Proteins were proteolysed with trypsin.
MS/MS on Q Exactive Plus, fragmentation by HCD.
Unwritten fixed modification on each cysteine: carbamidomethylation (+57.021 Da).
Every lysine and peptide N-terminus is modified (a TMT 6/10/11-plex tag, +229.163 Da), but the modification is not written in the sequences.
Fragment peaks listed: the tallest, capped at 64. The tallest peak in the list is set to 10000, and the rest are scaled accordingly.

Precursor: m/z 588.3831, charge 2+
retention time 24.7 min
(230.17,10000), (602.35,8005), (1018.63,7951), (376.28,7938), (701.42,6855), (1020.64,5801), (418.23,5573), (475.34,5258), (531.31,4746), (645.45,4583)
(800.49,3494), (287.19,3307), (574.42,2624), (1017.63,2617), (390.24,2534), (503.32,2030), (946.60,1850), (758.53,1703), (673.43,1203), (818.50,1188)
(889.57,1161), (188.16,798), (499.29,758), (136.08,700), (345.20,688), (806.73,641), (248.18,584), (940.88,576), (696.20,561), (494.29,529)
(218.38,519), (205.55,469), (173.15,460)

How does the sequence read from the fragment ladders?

Neutral mass 1174.752 Da (precursor m/z 588.3831, 2+).

y ions read from the C-terminal end; the starting point is water plus a proton (19.018):
y1 376.28: +357.26 = K(+229.16)
y2 475.34: +99.06 = V
y4 645.45: +170.11 = maybe A + V, or G + L/I; order not shown
y5 758.53: +113.08 = L/I
y6 889.57: +131.04 = M
The last y ion falls 286.19 short of MH+, which corresponds to G with the terminal +229.16

We read the b series from the N-terminus, starting from a proton (1.007):
b1 287.19: +286.18 = G with the terminal +229.16
b2 418.23: +131.04 = M
b3 531.31: +113.08 = L/I
b4 602.35: +71.04 = A
b5 701.42: +99.07 = V
b6 800.49: +99.07 = V
How far from the last b ion to MH+ minus water? 357.26 = K(+229.16)

The matching sequence is GMLAVVK, which has a calculated mass of 1174.751 Da. These steps cannot tell L from I.

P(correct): 99%
Peak labels: y1 = 376.28, y2 = 475.34, y4 = 645.45, y5 = 758.53, y6 = 889.57, b1 = 287.19, b2 = 418.23, b3 = 531.31, b4 = 602.35, b5 = 701.42, b6 = 800.49, a2 = 390.24, a3 = 503.32, a5 = 673.43, whole tag = 230.17